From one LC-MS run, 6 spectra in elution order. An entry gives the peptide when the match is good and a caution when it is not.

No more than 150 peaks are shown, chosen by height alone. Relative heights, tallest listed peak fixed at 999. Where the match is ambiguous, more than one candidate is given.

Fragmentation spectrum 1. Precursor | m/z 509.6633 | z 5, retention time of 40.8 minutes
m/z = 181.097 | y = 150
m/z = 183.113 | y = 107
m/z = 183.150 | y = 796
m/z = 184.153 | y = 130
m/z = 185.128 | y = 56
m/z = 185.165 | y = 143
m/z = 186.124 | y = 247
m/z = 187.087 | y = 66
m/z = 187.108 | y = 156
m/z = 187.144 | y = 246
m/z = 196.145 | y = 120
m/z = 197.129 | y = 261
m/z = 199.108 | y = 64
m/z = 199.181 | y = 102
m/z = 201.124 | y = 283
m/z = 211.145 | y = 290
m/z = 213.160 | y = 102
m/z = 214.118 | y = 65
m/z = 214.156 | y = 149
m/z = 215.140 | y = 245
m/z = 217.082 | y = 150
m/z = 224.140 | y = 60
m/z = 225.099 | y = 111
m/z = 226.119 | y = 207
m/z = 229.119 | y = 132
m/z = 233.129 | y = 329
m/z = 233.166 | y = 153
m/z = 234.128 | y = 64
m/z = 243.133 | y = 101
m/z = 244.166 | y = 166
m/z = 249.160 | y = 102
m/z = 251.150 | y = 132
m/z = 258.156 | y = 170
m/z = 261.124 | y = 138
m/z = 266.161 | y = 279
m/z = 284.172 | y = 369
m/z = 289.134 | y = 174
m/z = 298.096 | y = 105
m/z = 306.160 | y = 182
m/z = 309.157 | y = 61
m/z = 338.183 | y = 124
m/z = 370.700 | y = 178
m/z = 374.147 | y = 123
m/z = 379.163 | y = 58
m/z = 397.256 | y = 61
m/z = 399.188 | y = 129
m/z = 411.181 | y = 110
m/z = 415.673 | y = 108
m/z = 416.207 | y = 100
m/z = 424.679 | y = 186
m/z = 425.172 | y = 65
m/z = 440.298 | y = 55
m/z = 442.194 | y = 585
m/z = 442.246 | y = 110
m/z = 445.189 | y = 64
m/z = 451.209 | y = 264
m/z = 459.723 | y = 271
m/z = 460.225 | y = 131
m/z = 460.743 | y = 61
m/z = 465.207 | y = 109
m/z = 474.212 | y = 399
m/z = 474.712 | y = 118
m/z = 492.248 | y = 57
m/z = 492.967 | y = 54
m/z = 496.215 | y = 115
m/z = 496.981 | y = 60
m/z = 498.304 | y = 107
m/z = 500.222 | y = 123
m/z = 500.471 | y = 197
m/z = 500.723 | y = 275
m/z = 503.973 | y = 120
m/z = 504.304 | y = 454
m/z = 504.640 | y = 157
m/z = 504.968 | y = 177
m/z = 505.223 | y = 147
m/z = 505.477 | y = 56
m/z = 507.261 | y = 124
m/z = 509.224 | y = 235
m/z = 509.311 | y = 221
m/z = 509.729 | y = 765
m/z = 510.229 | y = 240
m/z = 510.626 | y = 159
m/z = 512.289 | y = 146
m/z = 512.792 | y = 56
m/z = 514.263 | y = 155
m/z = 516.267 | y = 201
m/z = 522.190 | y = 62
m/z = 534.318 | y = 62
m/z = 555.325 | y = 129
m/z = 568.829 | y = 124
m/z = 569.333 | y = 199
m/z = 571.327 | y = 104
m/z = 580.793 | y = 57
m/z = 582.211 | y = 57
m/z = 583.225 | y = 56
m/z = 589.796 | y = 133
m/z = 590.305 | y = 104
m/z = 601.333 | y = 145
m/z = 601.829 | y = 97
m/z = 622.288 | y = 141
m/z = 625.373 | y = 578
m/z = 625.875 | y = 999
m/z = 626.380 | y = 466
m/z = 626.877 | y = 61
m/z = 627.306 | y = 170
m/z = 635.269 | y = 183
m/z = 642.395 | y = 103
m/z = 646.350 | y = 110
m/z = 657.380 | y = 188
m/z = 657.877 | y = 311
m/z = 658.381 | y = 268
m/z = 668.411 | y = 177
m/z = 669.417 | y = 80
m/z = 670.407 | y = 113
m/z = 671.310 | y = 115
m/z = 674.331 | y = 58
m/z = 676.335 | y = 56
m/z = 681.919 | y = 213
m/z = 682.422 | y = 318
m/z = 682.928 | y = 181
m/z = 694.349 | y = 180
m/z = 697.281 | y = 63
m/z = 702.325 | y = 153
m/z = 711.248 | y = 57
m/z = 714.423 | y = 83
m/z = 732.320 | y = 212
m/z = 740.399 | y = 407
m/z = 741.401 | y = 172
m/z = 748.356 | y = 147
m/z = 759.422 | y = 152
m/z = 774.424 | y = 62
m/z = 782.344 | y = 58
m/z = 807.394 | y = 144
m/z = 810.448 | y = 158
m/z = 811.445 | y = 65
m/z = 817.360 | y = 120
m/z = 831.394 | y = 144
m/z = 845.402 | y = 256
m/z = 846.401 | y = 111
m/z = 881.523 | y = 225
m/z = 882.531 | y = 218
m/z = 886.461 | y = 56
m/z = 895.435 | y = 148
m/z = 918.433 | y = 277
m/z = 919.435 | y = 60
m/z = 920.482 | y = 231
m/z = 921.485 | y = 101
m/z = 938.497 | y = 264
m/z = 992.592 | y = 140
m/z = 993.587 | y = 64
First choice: LGKPQTDPTLEWFLSHC[+57.0215]HIHK
Match confidence: 90%
Formula: C116H174N32O31S
Peak annotations:
- 266.161: y2-18
- 284.172: y2
- 370.700: b7(2+)
- 397.256: y3
- 416.207: y6(2+)
- 451.209: y7-17(2+)
- 459.723: y7(2+)
- 460.225: y7(2+)+i
- 460.743: b9-18(2+)
- 507.261: y8-18(2+)
- 516.267: y8(2+)
- 534.318: y4
- 580.793: y9-18(2+)
- 589.796: y9(2+)
- 625.373: b6
- 626.380: b6+i
- 674.331: y16(3+)
- 694.349: y5
- 740.399: b7
- 741.401: b7+i
- 831.394: y6
- 918.433: y7
- 919.435: y7+i
- 920.482: b9-18
- 921.485: b9-18+i
- 938.497: b9

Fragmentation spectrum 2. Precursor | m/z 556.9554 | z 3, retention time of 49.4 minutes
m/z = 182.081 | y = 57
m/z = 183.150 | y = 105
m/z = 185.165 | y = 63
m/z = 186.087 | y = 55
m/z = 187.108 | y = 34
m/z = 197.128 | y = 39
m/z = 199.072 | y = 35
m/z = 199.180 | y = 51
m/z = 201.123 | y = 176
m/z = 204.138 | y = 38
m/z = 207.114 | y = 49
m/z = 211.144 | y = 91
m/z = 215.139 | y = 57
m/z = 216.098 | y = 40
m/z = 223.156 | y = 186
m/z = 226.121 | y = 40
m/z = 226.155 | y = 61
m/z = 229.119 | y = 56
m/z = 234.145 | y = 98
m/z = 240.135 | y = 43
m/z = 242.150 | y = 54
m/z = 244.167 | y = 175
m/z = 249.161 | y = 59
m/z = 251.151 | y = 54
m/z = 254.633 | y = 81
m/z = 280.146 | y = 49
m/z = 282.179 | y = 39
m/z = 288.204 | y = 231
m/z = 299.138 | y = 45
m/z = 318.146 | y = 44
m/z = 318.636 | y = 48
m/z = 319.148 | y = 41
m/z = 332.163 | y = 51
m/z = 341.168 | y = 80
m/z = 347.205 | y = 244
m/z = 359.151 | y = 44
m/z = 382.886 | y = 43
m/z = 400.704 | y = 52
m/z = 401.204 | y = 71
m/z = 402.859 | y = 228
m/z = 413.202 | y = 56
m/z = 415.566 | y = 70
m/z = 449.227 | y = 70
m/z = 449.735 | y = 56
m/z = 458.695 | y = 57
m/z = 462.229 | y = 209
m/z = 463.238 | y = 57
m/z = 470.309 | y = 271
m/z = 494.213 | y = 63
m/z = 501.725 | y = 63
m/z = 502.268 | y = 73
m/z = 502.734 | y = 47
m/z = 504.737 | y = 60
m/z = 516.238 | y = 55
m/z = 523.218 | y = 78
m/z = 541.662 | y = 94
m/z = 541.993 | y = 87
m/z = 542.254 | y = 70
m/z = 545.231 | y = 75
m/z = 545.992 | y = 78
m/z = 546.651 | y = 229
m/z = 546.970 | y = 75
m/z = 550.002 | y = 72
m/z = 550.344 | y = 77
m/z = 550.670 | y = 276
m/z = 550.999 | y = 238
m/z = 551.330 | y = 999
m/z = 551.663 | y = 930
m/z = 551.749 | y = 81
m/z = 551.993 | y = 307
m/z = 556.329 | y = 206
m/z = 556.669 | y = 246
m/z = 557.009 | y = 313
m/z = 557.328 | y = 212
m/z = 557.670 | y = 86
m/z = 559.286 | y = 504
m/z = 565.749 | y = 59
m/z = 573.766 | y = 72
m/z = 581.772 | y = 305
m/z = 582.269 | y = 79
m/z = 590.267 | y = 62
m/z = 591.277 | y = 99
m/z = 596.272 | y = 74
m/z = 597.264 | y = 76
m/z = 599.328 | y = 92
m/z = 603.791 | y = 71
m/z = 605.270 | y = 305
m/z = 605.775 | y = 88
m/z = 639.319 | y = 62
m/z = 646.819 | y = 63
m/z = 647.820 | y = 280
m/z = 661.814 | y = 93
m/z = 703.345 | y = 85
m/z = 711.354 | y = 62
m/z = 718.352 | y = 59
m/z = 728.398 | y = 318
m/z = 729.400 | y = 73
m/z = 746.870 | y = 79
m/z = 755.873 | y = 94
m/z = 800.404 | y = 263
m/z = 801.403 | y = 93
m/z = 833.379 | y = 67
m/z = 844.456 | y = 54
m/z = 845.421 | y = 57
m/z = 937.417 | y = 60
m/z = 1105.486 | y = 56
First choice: SLLREEIEGSGILSK + a calcium ion in place of two protons (+37.947 Da) (site open)
Match confidence: 90%
Peak annotations:
- 201.123: b2
- 234.145: y2
- 462.229: y9-18(2+)
- 470.309: b4
- 504.737: b8(2+)
- 591.277: y11-18(2+)
- 596.272: b11-18(2+)
- 605.270: b11(2+)
- 605.775: b11(2+)+i
- 661.814: b12(2+)
- 711.354: b6-17
- 718.352: b13(2+)
- 728.398: b6
- 729.400: b6+i

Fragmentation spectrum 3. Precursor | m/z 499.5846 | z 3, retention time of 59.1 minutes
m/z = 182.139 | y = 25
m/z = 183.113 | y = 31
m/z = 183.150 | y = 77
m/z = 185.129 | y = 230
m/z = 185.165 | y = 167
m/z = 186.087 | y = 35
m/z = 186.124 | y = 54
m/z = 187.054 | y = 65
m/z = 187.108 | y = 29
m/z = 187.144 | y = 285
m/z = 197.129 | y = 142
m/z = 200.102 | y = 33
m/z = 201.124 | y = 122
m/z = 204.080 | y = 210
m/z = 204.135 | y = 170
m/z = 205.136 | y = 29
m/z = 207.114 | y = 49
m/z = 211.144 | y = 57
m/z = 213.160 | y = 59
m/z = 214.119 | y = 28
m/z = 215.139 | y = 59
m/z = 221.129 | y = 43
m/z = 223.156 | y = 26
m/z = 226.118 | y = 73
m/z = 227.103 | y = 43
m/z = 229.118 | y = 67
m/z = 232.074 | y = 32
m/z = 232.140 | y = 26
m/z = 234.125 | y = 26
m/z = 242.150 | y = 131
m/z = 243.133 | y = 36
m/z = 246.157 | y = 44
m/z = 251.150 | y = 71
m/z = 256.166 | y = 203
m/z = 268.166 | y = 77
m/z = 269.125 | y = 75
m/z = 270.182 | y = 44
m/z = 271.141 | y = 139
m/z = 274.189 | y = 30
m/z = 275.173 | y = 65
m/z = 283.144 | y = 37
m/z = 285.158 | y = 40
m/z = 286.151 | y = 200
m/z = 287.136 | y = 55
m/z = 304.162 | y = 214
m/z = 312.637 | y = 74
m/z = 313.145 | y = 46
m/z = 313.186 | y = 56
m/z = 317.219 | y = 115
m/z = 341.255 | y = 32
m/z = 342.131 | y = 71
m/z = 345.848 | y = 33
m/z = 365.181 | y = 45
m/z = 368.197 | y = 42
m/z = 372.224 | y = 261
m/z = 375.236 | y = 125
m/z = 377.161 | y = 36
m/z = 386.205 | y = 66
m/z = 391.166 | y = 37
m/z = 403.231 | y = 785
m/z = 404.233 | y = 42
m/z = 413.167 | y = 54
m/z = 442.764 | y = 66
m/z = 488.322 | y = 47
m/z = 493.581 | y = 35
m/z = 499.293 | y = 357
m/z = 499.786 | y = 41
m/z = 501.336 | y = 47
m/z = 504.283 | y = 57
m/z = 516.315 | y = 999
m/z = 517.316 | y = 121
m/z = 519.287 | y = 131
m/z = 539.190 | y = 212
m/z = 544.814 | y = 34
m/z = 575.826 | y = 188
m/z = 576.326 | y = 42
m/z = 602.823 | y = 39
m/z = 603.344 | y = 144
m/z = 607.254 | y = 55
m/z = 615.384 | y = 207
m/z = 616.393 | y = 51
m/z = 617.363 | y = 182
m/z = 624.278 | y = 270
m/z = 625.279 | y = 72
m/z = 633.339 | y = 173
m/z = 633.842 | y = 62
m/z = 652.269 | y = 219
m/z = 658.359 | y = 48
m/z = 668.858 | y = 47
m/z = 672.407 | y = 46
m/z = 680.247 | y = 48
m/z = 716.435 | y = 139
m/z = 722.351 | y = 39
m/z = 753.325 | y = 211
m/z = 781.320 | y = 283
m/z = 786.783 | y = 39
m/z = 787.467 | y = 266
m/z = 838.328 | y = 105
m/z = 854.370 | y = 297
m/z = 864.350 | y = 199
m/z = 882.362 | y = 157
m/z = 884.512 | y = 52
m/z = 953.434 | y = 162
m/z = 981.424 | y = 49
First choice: none found

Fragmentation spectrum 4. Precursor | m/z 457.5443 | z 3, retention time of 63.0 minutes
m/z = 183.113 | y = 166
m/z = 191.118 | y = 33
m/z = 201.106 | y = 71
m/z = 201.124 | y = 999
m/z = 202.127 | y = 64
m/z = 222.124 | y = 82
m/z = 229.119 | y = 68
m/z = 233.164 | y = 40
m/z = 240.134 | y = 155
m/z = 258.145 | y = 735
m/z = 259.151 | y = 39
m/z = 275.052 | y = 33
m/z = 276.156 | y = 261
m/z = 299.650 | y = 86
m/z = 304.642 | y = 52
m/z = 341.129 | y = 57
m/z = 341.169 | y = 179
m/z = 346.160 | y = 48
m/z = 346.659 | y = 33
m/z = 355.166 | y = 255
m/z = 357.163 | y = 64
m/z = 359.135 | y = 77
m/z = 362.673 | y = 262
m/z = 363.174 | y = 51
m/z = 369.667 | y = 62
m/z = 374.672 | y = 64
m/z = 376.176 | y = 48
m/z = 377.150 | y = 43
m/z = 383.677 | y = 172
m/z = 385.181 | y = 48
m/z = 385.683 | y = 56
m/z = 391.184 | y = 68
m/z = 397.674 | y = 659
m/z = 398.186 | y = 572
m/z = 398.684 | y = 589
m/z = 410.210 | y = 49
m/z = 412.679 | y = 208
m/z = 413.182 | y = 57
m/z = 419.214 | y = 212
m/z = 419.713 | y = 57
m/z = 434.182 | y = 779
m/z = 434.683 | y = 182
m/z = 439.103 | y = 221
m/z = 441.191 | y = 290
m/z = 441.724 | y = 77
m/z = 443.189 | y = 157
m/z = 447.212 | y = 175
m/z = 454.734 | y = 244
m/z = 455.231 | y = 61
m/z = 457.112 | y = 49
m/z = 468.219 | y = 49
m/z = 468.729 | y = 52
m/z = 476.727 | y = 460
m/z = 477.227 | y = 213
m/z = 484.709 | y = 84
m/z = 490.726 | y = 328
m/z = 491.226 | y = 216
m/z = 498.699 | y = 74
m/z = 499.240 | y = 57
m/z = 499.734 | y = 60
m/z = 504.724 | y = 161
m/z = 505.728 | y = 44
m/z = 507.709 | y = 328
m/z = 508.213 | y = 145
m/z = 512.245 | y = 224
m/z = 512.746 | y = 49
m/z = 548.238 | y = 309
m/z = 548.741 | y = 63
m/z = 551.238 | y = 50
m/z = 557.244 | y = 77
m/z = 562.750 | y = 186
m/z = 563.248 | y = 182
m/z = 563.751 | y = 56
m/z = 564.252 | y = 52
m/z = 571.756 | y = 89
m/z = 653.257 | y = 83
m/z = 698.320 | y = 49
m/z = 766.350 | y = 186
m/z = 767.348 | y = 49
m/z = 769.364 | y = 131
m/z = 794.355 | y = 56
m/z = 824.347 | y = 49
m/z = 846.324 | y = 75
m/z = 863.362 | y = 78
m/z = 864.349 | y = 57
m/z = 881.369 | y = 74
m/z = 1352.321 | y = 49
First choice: DIAFLPEGVDEK, carrying a calcium ion in place of two protons (+37.947 Da) at an undetermined site
Match confidence: 40%
Peak annotations:
- 201.124: a2
- 202.127: a2+i
- 229.119: b2
- 258.145: y2-18
- 259.151: y2-18+i
- 276.156: y2
- 391.184: y3
- 562.750: y10-18(2+)
- 563.248: y10-18(2+)+i
- 563.751: y10-18(2+)+2i
- 564.252: y10-18(2+)+3i
- 571.756: y10(2+)
- 824.347: b7
- 863.362: b8-18
- 881.369: b8

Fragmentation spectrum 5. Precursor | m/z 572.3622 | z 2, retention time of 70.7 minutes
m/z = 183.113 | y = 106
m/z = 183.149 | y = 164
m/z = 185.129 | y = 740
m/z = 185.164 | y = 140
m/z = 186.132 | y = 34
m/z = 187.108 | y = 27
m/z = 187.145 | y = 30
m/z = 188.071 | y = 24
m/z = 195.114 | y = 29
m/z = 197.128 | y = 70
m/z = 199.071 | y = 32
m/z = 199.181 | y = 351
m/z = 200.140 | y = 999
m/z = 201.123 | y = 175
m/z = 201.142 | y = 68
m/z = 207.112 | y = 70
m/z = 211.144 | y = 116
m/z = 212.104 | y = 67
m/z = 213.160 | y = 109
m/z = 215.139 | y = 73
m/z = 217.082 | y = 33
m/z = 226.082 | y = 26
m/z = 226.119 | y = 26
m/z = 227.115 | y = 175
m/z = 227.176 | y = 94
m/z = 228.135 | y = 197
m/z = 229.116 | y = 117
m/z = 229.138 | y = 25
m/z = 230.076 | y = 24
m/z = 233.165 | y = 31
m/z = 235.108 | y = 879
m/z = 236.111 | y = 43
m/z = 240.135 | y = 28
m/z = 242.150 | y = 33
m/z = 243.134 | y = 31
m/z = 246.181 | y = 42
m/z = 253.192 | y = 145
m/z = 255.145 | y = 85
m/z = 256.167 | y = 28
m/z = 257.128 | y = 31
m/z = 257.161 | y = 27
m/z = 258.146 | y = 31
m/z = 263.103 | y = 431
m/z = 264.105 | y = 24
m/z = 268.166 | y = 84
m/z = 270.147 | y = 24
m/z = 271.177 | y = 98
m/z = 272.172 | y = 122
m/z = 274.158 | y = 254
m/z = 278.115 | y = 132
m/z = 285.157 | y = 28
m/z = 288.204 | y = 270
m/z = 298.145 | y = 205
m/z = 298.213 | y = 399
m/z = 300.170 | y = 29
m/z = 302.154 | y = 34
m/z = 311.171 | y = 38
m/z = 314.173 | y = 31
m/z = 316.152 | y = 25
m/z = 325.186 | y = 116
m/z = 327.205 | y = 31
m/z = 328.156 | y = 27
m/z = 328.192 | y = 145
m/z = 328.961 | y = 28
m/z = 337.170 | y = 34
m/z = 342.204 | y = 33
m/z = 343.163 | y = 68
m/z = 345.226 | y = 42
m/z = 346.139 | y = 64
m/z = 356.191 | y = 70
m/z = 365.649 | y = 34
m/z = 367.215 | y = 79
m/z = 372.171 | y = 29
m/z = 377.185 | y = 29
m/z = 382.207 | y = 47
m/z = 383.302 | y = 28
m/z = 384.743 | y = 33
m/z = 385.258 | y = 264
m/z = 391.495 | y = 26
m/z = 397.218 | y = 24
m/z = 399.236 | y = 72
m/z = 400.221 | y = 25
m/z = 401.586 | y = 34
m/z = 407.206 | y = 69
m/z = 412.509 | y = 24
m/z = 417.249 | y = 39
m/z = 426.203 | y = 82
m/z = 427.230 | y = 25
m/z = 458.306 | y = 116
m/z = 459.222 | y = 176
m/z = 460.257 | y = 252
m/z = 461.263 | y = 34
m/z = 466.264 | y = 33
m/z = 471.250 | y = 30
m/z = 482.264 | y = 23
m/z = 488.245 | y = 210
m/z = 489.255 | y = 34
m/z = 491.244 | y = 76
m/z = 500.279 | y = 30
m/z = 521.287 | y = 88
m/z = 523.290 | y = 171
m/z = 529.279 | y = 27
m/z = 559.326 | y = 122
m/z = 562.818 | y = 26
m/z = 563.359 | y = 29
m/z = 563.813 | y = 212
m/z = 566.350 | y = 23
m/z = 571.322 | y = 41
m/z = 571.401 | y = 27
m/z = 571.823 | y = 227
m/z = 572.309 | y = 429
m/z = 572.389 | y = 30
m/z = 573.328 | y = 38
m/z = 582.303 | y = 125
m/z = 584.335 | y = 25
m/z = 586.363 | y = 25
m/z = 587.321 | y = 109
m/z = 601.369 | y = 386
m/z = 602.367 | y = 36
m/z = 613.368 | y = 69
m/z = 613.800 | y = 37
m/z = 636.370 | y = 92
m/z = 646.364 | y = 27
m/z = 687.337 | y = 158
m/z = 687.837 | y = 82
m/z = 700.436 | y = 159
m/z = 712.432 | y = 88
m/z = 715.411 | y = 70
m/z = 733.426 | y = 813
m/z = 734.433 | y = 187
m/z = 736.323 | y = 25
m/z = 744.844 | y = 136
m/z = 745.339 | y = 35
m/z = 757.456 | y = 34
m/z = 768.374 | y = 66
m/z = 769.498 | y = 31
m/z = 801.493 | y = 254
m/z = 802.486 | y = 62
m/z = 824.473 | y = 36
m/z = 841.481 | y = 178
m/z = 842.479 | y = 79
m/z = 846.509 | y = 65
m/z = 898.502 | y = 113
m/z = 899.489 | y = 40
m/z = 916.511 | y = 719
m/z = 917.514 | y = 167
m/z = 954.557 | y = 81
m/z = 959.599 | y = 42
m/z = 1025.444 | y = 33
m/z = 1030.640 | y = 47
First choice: IALIPLGGYVK
Match confidence: 99%
Formula: C56H94N12O13
Peak annotations:
- 185.129: b2
- 186.132: b2+i
- 246.181: y2
- 298.213: b3
- 367.215: y7(2+)
- 466.264: y4
- 523.290: y5
- 563.359: precursor-18(2+)
- 636.370: y6
- 733.426: y7
- 734.433: y7+i
- 846.509: y8
- 959.599: y9
- 1030.640: y10

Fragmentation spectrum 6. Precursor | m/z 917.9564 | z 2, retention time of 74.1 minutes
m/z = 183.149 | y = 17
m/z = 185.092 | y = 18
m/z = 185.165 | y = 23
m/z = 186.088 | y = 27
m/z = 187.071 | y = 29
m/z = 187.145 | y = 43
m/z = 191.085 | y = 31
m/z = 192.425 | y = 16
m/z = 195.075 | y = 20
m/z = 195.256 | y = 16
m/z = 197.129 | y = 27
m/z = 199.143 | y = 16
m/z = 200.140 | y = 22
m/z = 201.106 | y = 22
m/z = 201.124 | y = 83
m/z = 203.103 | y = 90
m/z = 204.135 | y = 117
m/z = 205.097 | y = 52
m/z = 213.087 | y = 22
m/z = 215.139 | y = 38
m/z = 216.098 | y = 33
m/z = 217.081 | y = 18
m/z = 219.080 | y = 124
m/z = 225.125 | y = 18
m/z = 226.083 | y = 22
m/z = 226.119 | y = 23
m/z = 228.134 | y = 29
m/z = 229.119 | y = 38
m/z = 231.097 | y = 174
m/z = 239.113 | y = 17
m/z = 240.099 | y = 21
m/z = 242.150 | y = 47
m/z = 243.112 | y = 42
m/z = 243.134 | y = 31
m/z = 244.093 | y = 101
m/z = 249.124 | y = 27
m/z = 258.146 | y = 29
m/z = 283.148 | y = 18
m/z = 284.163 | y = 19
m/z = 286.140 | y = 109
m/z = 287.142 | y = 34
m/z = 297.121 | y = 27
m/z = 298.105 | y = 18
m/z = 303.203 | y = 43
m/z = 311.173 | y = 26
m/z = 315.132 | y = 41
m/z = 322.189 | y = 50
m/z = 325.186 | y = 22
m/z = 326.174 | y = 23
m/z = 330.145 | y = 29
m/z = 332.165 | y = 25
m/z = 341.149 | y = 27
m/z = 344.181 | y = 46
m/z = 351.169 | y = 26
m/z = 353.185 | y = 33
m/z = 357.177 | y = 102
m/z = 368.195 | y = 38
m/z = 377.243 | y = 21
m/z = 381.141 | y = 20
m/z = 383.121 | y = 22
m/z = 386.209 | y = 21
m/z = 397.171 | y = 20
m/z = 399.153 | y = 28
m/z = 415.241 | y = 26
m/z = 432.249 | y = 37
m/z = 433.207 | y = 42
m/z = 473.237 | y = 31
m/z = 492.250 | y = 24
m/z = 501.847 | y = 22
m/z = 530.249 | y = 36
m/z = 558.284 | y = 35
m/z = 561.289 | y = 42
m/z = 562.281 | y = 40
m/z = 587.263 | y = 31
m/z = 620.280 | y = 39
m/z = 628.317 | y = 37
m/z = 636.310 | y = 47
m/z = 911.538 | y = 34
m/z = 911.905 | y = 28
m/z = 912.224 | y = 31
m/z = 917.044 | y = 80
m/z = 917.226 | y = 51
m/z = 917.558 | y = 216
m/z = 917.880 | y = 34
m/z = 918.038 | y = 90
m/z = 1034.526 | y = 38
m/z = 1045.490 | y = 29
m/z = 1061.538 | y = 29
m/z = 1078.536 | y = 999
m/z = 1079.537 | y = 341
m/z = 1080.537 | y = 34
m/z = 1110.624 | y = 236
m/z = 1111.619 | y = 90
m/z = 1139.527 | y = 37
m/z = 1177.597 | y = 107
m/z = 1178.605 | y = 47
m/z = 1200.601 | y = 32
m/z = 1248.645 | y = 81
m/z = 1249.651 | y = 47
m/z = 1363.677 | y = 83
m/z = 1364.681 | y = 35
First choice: TQ[+0.9840]LQDAVPMTLGQEFR
Match confidence: 98%
Formula: C79H127N21O27S
Peak annotations:
- 203.103: a2
- 213.087: b2-18
- 231.097: b2
- 286.140: internal DAV
- 287.142: internal DAV+i
- 315.132: internal QDA
- 322.189: y2
- 326.174: b3-18
- 344.181: b3
- 357.177: internal LQD
- 561.289: y4-18
- 587.263: b5
- 628.317: internal PMTLGQ
- 636.310: y5
- 1078.536: y9
- 1079.537: y9+i
- 1080.537: y9+2i
- 1177.597: y10
- 1178.605: y10+i
- 1248.645: y11
- 1249.651: y11+i
- 1363.677: y12
- 1364.681: y12+i

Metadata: Proteomics of empty E. coli prey bdelloplasts left after predation by a Bdellovibrio bacteriovorus mutant lacking the MIDAS adhesin gene bd0875. The aim was to show that predator proteins secreted during failed invasion remain in the dead prey. A single enriched sample was analysed. The peptides come from proteins digested with trypsin. Instrument used: Q Exactive. Fragmentation used: HCD.